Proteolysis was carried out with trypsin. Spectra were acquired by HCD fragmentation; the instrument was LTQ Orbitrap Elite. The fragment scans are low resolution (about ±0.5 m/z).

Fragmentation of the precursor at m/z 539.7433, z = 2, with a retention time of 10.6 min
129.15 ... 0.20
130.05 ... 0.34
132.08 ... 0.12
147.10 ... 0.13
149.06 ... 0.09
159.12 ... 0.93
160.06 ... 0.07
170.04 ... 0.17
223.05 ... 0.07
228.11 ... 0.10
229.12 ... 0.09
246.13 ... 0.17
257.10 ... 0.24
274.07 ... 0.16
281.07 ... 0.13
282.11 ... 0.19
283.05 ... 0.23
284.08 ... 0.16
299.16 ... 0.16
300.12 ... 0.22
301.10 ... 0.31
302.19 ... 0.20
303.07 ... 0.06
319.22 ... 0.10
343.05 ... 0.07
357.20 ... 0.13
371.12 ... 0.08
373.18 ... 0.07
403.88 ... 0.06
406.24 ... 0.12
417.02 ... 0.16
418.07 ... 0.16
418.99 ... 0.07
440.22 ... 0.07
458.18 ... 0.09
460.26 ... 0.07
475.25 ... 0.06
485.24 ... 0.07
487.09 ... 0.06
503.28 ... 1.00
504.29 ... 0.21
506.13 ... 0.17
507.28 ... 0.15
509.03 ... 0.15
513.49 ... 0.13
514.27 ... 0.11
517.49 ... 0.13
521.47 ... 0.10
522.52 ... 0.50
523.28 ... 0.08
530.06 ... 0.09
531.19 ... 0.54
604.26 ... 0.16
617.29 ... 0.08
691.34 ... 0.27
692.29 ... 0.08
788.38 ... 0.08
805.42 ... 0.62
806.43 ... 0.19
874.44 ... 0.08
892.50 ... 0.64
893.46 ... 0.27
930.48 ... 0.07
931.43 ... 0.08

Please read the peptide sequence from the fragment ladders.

Given a precursor m/z of 539.7433 and a charge of 2+, the neutral mass equals 1077.472 Da.

y ions: C-terminus first, starting mass water plus a proton (19.018):
y1 147.10: +128.08 = K/Q
y3 319.22: +172.12 = possibly A + T, or D + G (order not shown)
y4 406.24: +87.02 = S
y5 503.28: +97.04 = P
y6 604.26: +100.98 = T
y7 691.34: +87.08 = S
y8 805.42: +114.08 = N
y9 892.50: +87.08 = S
From the last y ion to the whole peptide (MH+): 185.98 = W

Start at 1.007 (a proton) and follow the b series from the N-terminus:
b2 274.07: +273.06 = possibly S + W (order not shown)
b4 475.25: +201.18 = possibly N + S (order not shown)

These steps get as far as WSNSTPS(172.12 Da)(K/Q), leaving the gaps open.

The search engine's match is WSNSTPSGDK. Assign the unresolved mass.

172.12 = GD (calculated 172.048)
Total: 1077.473 Da calculated, 1077.472 Da from the precursor.

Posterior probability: 0.99
Assigned peaks:
y_5 503.28
y_9 892.50
y_8 805.42
prec-H2O²⁺ 531.19
y_7 691.34
y_9 iso1 893.46
y_5 iso1 504.29
y_1-H2O 129.15
y_8 iso1 806.43
a_2 246.13
y_6 604.26
b_2 274.07
y_1 147.10
y_4 406.24
y_3 319.22
b_4-NH3 458.18
y_7 iso1 692.29
b_3-NH3 371.12
y_9-H2O 874.44
y_8-NH3 788.38
y_5-H2O 485.24
b_4 475.25